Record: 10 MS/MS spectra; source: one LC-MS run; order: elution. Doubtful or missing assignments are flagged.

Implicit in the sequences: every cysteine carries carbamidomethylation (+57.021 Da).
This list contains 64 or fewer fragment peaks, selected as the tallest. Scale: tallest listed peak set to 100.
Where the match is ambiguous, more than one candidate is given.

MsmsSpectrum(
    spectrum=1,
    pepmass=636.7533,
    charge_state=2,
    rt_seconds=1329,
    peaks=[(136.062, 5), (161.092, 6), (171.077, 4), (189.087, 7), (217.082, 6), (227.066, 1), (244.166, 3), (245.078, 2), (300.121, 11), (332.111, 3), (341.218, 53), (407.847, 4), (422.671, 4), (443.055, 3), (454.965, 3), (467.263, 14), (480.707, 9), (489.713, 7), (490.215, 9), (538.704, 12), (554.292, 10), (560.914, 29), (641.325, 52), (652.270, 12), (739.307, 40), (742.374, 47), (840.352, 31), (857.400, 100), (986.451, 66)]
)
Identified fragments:
161.092 a(2)+
171.077 b(2)-H2O+
189.087 b(2)+
217.082 SE internal
227.066 ED-H2O internal
244.166 y(2)+
245.078 ED internal
300.121 b(3)-H2O+
332.111 SED internal
341.218 y(3)+
467.263 y(5)-H3PO4+
554.292 y(6)-H3PO4+
641.325 y(7)-H3PO4+
652.270 y(6)+
739.307 y(7)+
742.374 y(8)-H3PO4+
840.352 y(8)+
857.400 y(9)-H3PO4+
986.451 y(10)-H3PO4+
Proposed sequence: TSEDTSSGS(+79.97)PPK
Confidence in the match: high, 95%
Modifications: phosphorylation on S9

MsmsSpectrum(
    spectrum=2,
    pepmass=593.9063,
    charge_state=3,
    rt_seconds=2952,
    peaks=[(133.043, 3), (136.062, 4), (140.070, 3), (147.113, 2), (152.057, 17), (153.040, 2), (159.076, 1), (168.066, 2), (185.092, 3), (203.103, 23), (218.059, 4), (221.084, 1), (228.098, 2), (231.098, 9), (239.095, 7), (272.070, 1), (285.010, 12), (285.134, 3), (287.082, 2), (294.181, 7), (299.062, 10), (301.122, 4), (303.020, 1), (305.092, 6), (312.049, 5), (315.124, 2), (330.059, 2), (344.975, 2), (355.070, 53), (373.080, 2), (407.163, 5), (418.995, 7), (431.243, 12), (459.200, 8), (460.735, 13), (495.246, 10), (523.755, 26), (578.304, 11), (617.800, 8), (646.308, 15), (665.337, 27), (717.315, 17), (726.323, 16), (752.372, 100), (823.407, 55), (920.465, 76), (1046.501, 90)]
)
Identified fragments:
133.043 imm(C(cam))
147.113 y(1)+
159.076 TG internal
203.103 a(2)+
218.059 CG internal
231.098 b(2)+
285.134 FH internal
287.082 CGS-H2O internal
294.181 y(2)+
305.092 CGS internal
431.243 y(3)+
459.200 SSFH internal
460.735 y(8)++
495.246 y(9)-H3PO4++
523.755 y(10)-H3PO4++
578.304 y(4)+
617.800 y(12)-H3PO4++
646.308 y(13)-H3PO4++
665.337 y(5)+
726.323 y(14)-H3PO4++
752.372 y(6)+
823.407 y(7)+
920.465 y(8)+
1046.501 y(10)-H3PO4+
Proposed sequence: TECGSTGS(+79.97)PASSFHFK
Confidence in the match: very high, 99%
Modifications: phosphorylation on S8

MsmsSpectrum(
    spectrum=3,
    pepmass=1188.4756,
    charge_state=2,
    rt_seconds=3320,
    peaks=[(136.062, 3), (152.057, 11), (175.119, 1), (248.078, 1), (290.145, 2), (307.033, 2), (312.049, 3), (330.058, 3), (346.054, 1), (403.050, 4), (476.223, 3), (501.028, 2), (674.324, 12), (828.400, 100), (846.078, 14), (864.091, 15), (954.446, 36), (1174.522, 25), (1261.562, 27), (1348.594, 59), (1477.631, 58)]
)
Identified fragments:
175.119 y(1)+
290.145 y(2)+
476.223 y(3)+
674.324 y(5)+
828.400 y(7)+
954.446 y(9)-H3PO4+
1174.522 y(11)-H3PO4+
1261.562 y(12)-H3PO4+
1348.594 y(13)-H3PO4+
1477.631 y(14)-H3PO4+
Proposed sequence: AEENNSGVESSGYGS(+79.97)PGPTWDR
Confidence in the match: high, 90%
Modifications: phosphorylation on S15

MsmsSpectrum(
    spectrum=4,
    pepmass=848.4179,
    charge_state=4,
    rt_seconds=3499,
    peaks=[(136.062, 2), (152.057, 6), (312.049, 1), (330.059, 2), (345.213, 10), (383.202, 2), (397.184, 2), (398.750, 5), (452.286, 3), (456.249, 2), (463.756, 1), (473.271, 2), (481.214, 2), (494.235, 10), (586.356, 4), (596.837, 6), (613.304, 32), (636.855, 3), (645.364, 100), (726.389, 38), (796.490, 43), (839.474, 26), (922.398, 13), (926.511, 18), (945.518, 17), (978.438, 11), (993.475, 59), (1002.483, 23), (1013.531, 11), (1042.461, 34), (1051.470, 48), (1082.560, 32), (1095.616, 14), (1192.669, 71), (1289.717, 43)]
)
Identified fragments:
345.213 y(3)+
397.184 PGGGQ internal
398.750 y(7)++
452.286 QPLL internal
456.249 y(4)-NH3+
463.756 b(10)++
473.271 y(4)+
494.235 PPGGGQ internal
586.356 y(5)+
596.837 y(12)++
613.304 b(7)+
636.855 y(13)-NH3++
645.364 y(13)++
726.389 b(8)+
796.490 y(7)+
839.474 b(9)+
926.511 b(10)+
978.438 b(20)-H2O++
1002.483 b(21)-H3PO4++
1013.531 b(11)+
1042.461 b(21)-H2O++
1051.470 b(21)++
1082.560 b(12)-H3PO4+
1095.616 y(11)+
1192.669 y(12)+
1289.717 y(13)+
Proposed sequence: RGAAAADLLSSS(+79.97)PESQHGGTQPPGGGQPLLQPTK
Confidence in the match: moderate, 75%
Other possibilities: RGAAAADLLSSSPES(+79.97)QHGGTQPPGGGQPLLQPTK (very low, 10%)
The peaks do not settle the modification site.

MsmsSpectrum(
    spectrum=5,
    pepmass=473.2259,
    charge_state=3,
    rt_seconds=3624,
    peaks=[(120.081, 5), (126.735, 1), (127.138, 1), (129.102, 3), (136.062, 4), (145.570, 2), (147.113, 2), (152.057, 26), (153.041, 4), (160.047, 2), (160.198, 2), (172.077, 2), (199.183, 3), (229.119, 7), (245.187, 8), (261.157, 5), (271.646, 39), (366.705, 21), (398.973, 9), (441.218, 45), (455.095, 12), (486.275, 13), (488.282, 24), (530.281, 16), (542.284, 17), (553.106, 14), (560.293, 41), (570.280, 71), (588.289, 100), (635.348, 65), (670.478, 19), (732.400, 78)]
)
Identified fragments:
120.081 imm(F)
129.102 y(1)-H2O+
147.113 y(1)+
261.157 y(2)+
366.705 y(6)++
441.218 b(4)-H3PO4+
488.282 y(4)+
588.289 b(5)-H3PO4+
635.348 y(5)+
732.400 y(6)+
Proposed sequence: RQS(+79.97)SFPFNLNK
Confidence in the match: low, 55%
Other possibilities: RQSS(+79.97)FPFNLNK (low, 45%)
The peaks do not settle the modification site.

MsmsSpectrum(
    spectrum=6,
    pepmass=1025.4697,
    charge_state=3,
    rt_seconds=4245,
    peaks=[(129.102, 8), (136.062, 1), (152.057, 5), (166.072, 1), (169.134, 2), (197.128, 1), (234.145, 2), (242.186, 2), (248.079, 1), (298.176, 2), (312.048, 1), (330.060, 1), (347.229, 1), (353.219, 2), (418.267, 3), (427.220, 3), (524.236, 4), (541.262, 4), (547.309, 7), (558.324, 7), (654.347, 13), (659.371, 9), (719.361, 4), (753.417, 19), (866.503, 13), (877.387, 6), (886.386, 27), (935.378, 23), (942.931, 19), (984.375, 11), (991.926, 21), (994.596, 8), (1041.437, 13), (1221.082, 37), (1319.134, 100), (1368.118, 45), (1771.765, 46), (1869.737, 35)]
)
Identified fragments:
129.102 y(1)-H2O+
234.145 y(2)+
242.186 b(2)+
298.176 PVT internal
347.229 y(3)+
418.267 y(4)+
427.220 PVTE internal
541.262 PVTEN internal
547.309 y(5)+
654.347 PVTENL internal
719.361 y(7)+
935.378 y(17)-H3PO4++
984.375 y(17)++
991.926 y(18)-H3PO4++
994.596 b(9)+
1368.118 y(25)-H3PO4++
1869.737 y(17)-H3PO4+
Proposed sequence: IKPVTENLVLPSHTGFCQS(+79.97)S(+79.97)GDEALSK
Confidence in the match: very low, 20%
Other possibilities: IKPVTENLVLPS(+79.97)HTGFCQS(+79.97)SGDEALSK (very low, 20%); IKPVTENLVLPS(+79.97)HTGFCQSS(+79.97)GDEALSK (very low, 20%); IKPVTENLVLPSHT(+79.97)GFCQS(+79.97)SGDEALSK (very low, 10%)
The peaks do not settle the modification site.

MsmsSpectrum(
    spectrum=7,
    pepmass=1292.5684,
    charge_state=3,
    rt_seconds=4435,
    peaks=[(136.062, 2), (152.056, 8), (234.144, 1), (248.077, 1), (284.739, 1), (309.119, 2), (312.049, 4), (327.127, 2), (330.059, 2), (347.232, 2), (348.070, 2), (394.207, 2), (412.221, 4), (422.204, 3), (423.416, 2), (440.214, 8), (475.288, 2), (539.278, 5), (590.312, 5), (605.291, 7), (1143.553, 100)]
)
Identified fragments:
234.144 y(2)+
309.119 b(3)-H2O+
327.127 b(3)+
347.232 y(3)+
412.221 a(4)+
422.204 b(4)-H2O+
440.214 b(4)+
475.288 y(4)+
539.278 b(5)+
590.312 y(5)+
1143.553 b(11)+
Proposed sequence: (-17.03)-QQSLVPAHPMAPPS(+79.97)PSTTSSNNNSSSSSNSGWDQLSK
Confidence in the match: very low, 15%
Other possibilities: (-17.03)-QQSLVPAHPMAPPSPSTTSSNNNSSSSSNS(+79.97)GWDQLSK (very low, 5%); (-17.03)-QQSLVPAHPMAPPSPSTTSSNNNSSSSS(+79.97)NSGWDQLSK (very low, 5%)
The peaks do not settle the modification site.

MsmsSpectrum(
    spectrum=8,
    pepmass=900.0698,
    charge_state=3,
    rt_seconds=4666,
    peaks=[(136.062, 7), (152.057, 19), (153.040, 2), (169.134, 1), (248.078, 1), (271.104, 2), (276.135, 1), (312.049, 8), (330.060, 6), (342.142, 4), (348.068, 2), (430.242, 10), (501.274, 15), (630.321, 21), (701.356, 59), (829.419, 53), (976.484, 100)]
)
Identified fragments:
271.104 b(3)-H3PO4+
276.135 FQ internal
342.142 b(4)-H3PO4+
430.242 y(4)+
501.274 y(5)+
630.321 y(6)+
701.356 y(7)+
829.419 y(8)+
976.484 y(9)+
Proposed sequence: SNS(+79.97)APLIHGLSDSS(+79.97)PVFQAEAPSAR
Confidence in the match: very low, 25%
Other possibilities: S(+79.97)NSAPLIHGLSDSS(+79.97)PVFQAEAPSAR (very low, 20%); SNSAPLIHGLS(+79.97)DSS(+79.97)PVFQAEAPSAR (very low, 10%); SNSAPLIHGLSDS(+79.97)S(+79.97)PVFQAEAPSAR (very low, 10%)
The peaks do not settle the modification site.

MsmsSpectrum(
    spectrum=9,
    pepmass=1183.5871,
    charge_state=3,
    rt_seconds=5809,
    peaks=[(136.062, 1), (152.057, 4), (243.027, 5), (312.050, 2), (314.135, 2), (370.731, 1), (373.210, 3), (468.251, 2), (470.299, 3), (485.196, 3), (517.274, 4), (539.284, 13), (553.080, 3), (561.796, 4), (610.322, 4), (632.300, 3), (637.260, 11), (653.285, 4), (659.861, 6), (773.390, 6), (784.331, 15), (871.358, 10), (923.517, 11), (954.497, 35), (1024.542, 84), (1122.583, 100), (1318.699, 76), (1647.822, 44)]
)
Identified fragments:
314.135 PTD internal
373.210 y(3)+
470.299 b(4)+
517.274 b(10)-H2O++
539.284 y(5)-H3PO4+
561.796 b(11)++
610.322 b(12)++
637.260 y(5)+
659.861 b(13)++
773.390 y(7)-H3PO4+
784.331 y(6)+
871.358 y(7)+
954.497 b(9)+
1122.583 b(11)+
1318.699 b(13)+
1647.822 y(15)-H3PO4+
Proposed sequence: KILDPNSGEPAPVLSSPTPTDLSTFLSFPS(+79.97)PEK
Confidence in the match: high, 90%
Modifications: phosphorylation on S30

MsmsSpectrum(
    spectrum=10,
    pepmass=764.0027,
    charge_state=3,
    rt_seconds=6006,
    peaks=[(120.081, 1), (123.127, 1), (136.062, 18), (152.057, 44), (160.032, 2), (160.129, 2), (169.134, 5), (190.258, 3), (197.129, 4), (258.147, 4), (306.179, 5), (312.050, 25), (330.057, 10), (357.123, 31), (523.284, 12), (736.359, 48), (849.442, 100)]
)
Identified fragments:
169.134 PV-CO internal
197.129 PV internal
258.147 y(2)-H2O+
357.123 b(3)+
523.284 y(9)++
736.359 y(6)+
849.442 y(7)+
Proposed sequence: (-17.03)-QMNMS(+79.97)PPPGNAGPVIMSLEEK
Confidence in the match: low, 60%

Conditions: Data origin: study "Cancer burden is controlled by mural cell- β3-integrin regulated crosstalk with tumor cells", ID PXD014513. Material from Mus musculus was analysed. Lysis in 8 M urea, dilution to 2 M with HEPES, trypsin digestion, Oasis-HLB desalting, TiO2 phosphopeptide enrichment; LC-MS/MS on Q Exactive Plus. Recorded for this sample: extract: TiO2 phosphopeptide enrichment. Protease: trypsin. What were the spectra measured on? Q Exactive Plus.